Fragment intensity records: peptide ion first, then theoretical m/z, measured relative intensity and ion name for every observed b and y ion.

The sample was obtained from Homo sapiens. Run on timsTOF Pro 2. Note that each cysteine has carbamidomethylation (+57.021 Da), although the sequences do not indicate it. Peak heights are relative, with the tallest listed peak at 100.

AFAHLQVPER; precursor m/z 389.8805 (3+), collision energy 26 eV
```text
{304.162, 63} "y2"
{401.214, 93} "y3"
{427.209, 100} "b4"
{439.746, 35} "y7^2"
{500.283, 64} "y4"
{540.293, 31} "b5"
{628.341, 75} "y5"
{668.352, 68} "b6"
{741.425, 84} "y6"
{878.484, 12} "y7"
{949.521, 81} "y8"
```

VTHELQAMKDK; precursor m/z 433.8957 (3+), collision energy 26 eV
```text
{262.140, 93} "y2"
{290.658, 80} "b5^2"
{338.182, 31} "b3"
{390.235, 59} "y3"
{467.225, 69} "b4"
{521.275, 97} "y4"
{580.309, 27} "b5"
{592.312, 65} "y5"
{600.806, 49} "y10^2"
{708.367, 100} "b6"
{833.455, 20} "y7"
{962.498, 15} "y8"
```

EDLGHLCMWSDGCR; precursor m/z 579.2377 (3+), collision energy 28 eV
```text
{392.171, 21} "y3"
{413.182, 10} "b7^2"
{507.198, 16} "y4"
{552.241, 13} "b5"
{594.230, 100} "y5"
{615.258, 13} "b10^2"
{661.265, 30} "y10^2"
{665.325, 10} "b6"
{689.776, 7} "y11^2"
{780.309, 18} "y6"
{781.297, 13} "b13^2"
{803.832, 11} "y13^2"
{825.356, 11} "b7"
{911.350, 10} "y7"
{956.396, 10} "b8"
{1071.380, 6} "y8"
{1184.465, 10} "y9"
{1321.523, 3} "y10"
```

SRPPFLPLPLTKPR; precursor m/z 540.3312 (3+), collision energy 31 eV
```text
{307.703, 35} "y5^2"
{341.193, 71} "b3"
{356.229, 35} "y6^2"
{398.229, 42} "b7^2"
{400.267, 46} "y3"
{438.246, 9} "b4"
{454.771, 58} "b8^2"
{501.314, 95} "y4"
{585.314, 75} "b5"
{614.398, 40} "y5"
{698.398, 100} "b6"
{711.451, 98} "y6"
{795.451, 8} "b7"
{824.535, 18} "y7"
{908.535, 8} "b8"
{921.588, 21} "y8"
```

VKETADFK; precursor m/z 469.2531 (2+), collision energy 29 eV
```text
{228.171, 10} "b2"
{294.181, 95} "y2"
{357.213, 15} "b3"
{409.208, 23} "y3"
{458.261, 25} "b4"
{480.245, 44} "y4"
{529.298, 10} "b5"
{581.293, 100} "y5"
{644.325, 22} "b6"
{710.336, 78} "y6"
{791.393, 6} "b7"
{838.430, 35} "y7"
```

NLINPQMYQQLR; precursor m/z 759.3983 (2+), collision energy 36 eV
```text
{228.134, 59} "b2"
{288.203, 88} "y2"
{341.218, 41} "b3"
{416.262, 79} "y3"
{455.261, 72} "b4"
{544.320, 51} "y4"
{707.383, 100} "y5"
{811.413, 31} "b7"
{838.424, 18} "y6"
{966.483, 51} "y7"
{1063.535, 48} "y8"
{1177.578, 69} "y9"
{1290.662, 86} "y10"
```

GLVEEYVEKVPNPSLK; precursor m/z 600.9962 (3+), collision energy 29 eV
```text
{328.192, 12} "y6^2"
{441.774, 83} "y8^2"
{444.282, 25} "y4"
{528.266, 31} "b5"
{555.830, 100} "y10^2"
{558.325, 12} "y5"
{637.361, 27} "y11^2"
{655.377, 28} "y6"
{701.882, 26} "y12^2"
{754.446, 14} "y7"
{815.938, 28} "y14^2"
{882.541, 31} "y8"
{1011.583, 11} "y9"
{1110.652, 12} "y10"
```

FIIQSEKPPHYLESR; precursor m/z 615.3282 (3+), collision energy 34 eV
```text
{261.160, 8} "b2"
{334.174, 7} "y5^2"
{391.194, 8} "y3"
{402.704, 32} "y6^2"
{472.266, 44} "b8^2"
{499.756, 34} "y8^2"
{502.302, 19} "b4"
{504.278, 33} "y4"
{589.322, 21} "b10^2"
{628.325, 26} "y10^2"
{667.341, 38} "y5"
{671.841, 49} "y11^2"
{804.400, 27} "y6"
{901.453, 9} "y7"
{998.505, 100} "y8"
{1126.600, 33} "y9"
```

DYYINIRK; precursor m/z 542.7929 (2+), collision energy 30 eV
```text
{279.098, 7} "b2"
{303.214, 21} "y2"
{416.298, 7} "y3"
{442.161, 39} "b3"
{530.341, 71} "y4"
{643.425, 100} "y5"
{806.488, 87} "y6"
{969.552, 7} "y7"
```

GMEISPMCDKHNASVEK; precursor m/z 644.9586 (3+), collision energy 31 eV
```text
{276.155, 17} "y2"
{318.112, 32} "b3"
{462.256, 29} "y4"
{518.228, 17} "b5"
{594.277, 19} "y10^2"
{647.336, 40} "y6"
{659.798, 29} "y11^2"
{708.324, 100} "y12^2"
{751.840, 23} "y13^2"
{784.395, 15} "y7"
{808.382, 16} "y14^2"
{872.903, 69} "y15^2"
{912.490, 44} "y8"
{1187.547, 44} "y10"
{1318.588, 17} "y11"
```

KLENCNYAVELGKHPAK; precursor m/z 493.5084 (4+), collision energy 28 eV
```text
{315.203, 42} "y3"
{440.256, 100} "y8^2"
{580.357, 82} "y5"
{637.378, 34} "y6"
{645.302, 21} "b5"
{750.462, 69} "y7"
{922.409, 16} "b7"
```

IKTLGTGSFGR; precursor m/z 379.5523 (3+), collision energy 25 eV
```text
{379.209, 32} "y3"
{466.241, 61} "y4"
{523.262, 100} "y5"
{624.310, 45} "y6"
{681.331, 16} "y7"
{794.416, 60} "y8"
{895.463, 31} "y9"
```

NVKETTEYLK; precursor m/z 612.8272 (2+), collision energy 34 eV
```text
{214.119, 14} "b2"
{423.260, 82} "y3"
{471.256, 53} "b4"
{572.304, 31} "b5"
{653.350, 49} "y5"
{673.352, 14} "b6"
{754.398, 30} "y6"
{802.394, 35} "b7"
{883.441, 62} "y7"
{965.457, 70} "b8"
{1011.536, 73} "y8"
{1078.542, 100} "b9"
```